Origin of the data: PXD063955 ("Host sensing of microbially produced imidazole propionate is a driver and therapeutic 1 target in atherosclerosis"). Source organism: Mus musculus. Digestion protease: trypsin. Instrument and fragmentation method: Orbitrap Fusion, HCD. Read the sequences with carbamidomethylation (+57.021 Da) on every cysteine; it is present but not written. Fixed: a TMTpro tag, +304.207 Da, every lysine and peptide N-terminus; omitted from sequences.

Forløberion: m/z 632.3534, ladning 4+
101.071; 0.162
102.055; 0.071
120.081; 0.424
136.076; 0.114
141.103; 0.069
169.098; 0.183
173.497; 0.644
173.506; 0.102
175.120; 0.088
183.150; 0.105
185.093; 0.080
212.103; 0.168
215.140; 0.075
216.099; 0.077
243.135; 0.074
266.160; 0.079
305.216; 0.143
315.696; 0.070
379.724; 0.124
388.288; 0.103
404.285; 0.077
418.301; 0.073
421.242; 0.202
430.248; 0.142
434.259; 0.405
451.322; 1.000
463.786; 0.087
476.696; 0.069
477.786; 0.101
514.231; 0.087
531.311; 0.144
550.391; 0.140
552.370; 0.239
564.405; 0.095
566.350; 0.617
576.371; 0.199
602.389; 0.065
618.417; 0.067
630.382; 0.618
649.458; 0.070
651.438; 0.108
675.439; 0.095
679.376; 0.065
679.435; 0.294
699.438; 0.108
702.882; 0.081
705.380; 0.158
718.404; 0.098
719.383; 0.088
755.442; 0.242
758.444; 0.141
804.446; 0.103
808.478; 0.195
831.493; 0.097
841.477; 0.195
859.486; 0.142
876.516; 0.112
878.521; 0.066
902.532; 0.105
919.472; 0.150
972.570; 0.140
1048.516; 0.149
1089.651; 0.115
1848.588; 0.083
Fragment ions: 451.322 y1 +K; 566.350 y2 +D; 679.435 y3 +L; 808.478 y4 +E; 1089.651 y7 +PAL; 434.259 b1 +E; 531.311 b2 +P; 630.382 b3 +V; 758.444 b4 +Q; 859.486 b5 +T; 972.570 b6 +L; 841.477 b5-18; 602.389 a3; 831.493 a5; 101.071 Imm-Q; 102.055 Imm-E; 136.076 Imm-Y; 305.216 tag ion
Assignment: EPVQTLYSQSPALELDK
Confidence: 99%
PTMs: only the fixed ones
Chemical formula: C101[13C]14H186N22[15N]4O36
Calculated monoisotopic mass: 2525.3874 Da
Intensity explained: 44%
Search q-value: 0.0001
Source protein: Nuclear receptor-binding protein (Nrbp1, Q99J45)
Position in protein: 376-392
Organism: Mus musculus
Observed mass: 2525.384 Da
Stretches of unproven order: Y7-S10, P11-L13
Likely interfering peptide: TIGVSNFNPLQIER (3+), giving 175.120 y1; 576.371 b3; 675.439 b4; 755.442 y6; 876.516 b6